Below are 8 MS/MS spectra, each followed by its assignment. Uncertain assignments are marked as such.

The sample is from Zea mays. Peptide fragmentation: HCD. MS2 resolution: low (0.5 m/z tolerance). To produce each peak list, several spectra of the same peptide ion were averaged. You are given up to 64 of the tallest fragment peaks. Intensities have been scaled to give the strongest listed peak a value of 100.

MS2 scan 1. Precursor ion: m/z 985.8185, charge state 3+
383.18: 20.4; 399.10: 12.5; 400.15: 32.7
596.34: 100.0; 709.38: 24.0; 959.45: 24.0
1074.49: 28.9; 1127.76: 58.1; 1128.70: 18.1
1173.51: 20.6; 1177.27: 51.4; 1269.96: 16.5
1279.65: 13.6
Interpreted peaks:
400.15	y_3
596.34	y_5
709.38	y_6
959.45	y_8
1074.49	y_9
1173.51	y_10
1127.76	y_19 2+
1177.27	y_20 2+
383.18	y_3-NH3
399.10	b_4-H2O
Ranking:
1. GDDEWVDYIFSLVDKVDSYIPVPQR (90%)
Modified residues: none
Stretches of unproven order: G1-W5, D7-K15, S18-Y19, P21-V22, P23-R25

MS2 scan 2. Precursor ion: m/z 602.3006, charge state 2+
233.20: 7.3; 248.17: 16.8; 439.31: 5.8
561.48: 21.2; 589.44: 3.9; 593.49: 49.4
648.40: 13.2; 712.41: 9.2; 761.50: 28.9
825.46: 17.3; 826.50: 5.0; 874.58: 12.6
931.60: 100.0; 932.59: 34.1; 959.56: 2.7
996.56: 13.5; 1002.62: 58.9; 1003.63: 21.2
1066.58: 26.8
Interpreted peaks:
712.41	y_5
825.46	y_6
1066.58	y_9
248.17	b_3-H2O
589.44	b_6-H2O
593.49	p-H2O 2+
826.50	y_6 isotope
Ranking:
1. HAGIIDM[Oxidation]QFR (90%)
Modified residues: oxidation on M7
Stretches of unproven order: A2-I4, D6-R10

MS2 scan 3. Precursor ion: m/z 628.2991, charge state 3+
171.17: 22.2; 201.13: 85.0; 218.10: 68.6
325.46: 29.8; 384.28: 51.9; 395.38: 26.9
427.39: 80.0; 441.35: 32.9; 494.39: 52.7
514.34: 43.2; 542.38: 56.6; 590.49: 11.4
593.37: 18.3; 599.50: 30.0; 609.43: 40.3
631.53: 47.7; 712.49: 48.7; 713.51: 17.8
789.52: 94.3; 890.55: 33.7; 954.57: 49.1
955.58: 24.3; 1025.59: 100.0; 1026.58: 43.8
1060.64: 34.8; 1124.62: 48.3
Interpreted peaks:
494.39	y_4
609.43	y_5
427.39	y_7 2+
954.57	y_8
1025.59	y_9
1124.62	y_10
631.53	y_11 2+
218.10	b_2
955.58	y_8 isotope
1026.58	y_9 isotope
Ranking:
1. GC[Carbamidomethyl]TGVFHVATPM[Oxidation]DFLSK (99%)
Modified residues: carbamidomethylation on C2 and oxidation on M12
Stretches of unproven order: G1-C2, T3-F6, P11-M12, F14-K17

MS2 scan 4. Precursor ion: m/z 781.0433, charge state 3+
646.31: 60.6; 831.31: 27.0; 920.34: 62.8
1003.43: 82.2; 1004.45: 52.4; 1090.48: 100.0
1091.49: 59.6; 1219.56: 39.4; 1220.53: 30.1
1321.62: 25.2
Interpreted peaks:
646.31	y_5
1003.43	y_8
1090.48	y_9
1219.56	y_10
920.34	b_10
831.31	b_9-H2O
1321.62	b_14-NH3
1004.45	y_8 isotope
1091.49	y_9 isotope
1220.53	y_10 isotope
Ranking:
1. KGGFADEGSATTESDIEETLKR (60%)

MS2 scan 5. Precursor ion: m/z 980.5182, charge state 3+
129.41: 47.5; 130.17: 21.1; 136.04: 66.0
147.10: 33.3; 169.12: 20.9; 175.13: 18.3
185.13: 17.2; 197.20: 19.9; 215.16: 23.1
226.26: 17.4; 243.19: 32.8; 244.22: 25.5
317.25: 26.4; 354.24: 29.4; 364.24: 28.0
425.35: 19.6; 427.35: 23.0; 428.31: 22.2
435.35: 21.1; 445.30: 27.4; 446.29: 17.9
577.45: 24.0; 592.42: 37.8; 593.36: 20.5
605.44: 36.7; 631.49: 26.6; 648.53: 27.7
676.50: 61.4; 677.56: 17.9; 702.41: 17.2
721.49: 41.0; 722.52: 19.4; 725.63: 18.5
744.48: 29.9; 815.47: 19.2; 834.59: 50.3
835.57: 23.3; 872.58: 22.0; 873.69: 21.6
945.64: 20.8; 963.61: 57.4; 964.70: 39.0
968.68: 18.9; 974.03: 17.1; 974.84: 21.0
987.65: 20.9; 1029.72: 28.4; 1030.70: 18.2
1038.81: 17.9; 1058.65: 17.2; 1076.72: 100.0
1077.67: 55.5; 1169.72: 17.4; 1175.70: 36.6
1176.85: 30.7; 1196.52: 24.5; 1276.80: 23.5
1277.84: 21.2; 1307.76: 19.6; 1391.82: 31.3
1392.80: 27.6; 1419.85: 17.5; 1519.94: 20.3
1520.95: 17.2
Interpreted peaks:
147.10	y_1
317.25	y_3
445.30	y_4
592.42	y_5
721.49	y_6
834.59	y_7
963.61	y_8
1076.72	y_9
1175.70	y_10
1276.80	y_11
1391.82	y_12
1519.94	y_13
605.44	b_5
676.50	b_6
1029.72	b_10
1307.76	b_12
243.19	y_2-NH3
427.35	y_4-H2O
945.64	y_8-H2O
1058.65	y_9-H2O
577.45	a_5
648.53	a_6
974.84	p-H2O 3+
136.04	imm(Y)
677.56	b_6 isotope
722.52	y_6 isotope
835.57	y_7 isotope
964.70	y_8 isotope
1030.70	b_10 isotope
1077.67	y_9 isotope
1176.85	y_10 isotope
1277.84	y_11 isotope
1392.80	y_12 isotope
1520.95	y_13 isotope
Ranking:
1. KISYIAPAGQYN[Deamidated]LQDTVLELEFQGIK (45%)
2. KISYIAPAGQ[Deamidated]YNLQDTVLELEFQGIK (40%)
3. KISYIAPAGQYNLQ[Deamidated]DTVLELEFQGIK (15%)
The fragments leave the site open.

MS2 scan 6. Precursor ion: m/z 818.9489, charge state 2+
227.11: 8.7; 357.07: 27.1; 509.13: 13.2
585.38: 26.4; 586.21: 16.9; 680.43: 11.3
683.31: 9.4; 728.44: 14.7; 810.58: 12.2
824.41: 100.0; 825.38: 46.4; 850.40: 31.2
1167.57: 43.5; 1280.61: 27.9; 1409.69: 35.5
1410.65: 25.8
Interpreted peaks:
824.41	y_8
1167.57	y_11
1280.61	y_12
1409.69	y_13
357.07	b_3
585.38	b_5
683.31	b_6-NH3
825.38	y_8 isotope
1410.65	y_13 isotope
Ranking:
1. KVELDDLPGEGPVLR (90%)
Modified residues: none
Stretches of unproven order: K1-V2, D6-L7, P8-R15

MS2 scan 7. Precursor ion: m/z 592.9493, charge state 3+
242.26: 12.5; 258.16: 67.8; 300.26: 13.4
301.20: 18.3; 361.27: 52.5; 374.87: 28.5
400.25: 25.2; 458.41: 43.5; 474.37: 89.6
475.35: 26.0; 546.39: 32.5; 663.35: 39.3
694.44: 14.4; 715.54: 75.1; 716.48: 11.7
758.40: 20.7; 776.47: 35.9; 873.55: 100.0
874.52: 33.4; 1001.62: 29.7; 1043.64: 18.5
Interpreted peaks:
361.27	y_3
474.37	y_4
873.55	y_9
1001.62	y_10
663.35	b_6
776.47	b_7
758.40	b_7-H2O
475.35	y_4 isotope
874.52	y_9 isotope
Ranking:
1. GGHYM[Oxidation]TLQGEAAALADR (90%)
Modified residues: oxidation on M5
Stretches of unproven order: G1-T6, G9-A13, A15-R17

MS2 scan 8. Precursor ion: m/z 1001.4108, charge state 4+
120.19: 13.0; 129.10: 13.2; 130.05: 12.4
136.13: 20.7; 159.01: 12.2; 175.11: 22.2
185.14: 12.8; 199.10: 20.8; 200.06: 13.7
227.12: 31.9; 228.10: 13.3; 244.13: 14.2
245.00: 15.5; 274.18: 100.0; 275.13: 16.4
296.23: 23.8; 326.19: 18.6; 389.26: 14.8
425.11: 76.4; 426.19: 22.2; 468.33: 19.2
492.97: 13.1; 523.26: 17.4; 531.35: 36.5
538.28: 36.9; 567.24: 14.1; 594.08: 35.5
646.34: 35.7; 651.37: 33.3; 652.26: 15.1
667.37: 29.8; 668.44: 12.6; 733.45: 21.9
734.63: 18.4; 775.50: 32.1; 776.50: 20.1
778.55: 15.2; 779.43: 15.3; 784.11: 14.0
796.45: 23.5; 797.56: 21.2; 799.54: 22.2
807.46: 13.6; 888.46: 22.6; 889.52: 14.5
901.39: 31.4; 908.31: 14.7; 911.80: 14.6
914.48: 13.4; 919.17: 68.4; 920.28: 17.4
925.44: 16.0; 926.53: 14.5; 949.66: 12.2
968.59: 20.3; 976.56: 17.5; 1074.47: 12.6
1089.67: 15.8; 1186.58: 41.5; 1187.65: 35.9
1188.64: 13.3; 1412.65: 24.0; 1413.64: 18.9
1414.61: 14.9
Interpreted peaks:
175.11	y_1
274.18	y_2
389.26	y_3
531.35	y_5
646.34	y_6
775.50	y_7
888.46	y_8
1089.67	y_10
1186.58	y_11
594.08	y_11 2+
1412.65	y_13
326.19	b_3
425.11	b_4
538.28	b_5
667.37	b_6
796.45	b_7
925.44	b_8
919.17	y_17-H3PO4 2+
799.54	b_14-H3PO4 2+
1074.47	b_9-H2O or b_18-H2O 2+
120.19	imm(F)
426.19	b_4 isotope
668.44	b_6 isotope
776.50	y_7 isotope
889.52	y_8 isotope
1187.65	y_11 isotope
1413.64	y_13 isotope
Ranking:
1. HSTVLEEES[Phospho]DEDDEFLIPES[Phospho]EPEPSNLEDAADVR (99%)
Modified residues: phosphorylation on S9 and phosphorylation on S20
Stretches of unproven order: H1-T3, S9-E21, P22-E23, S25-N26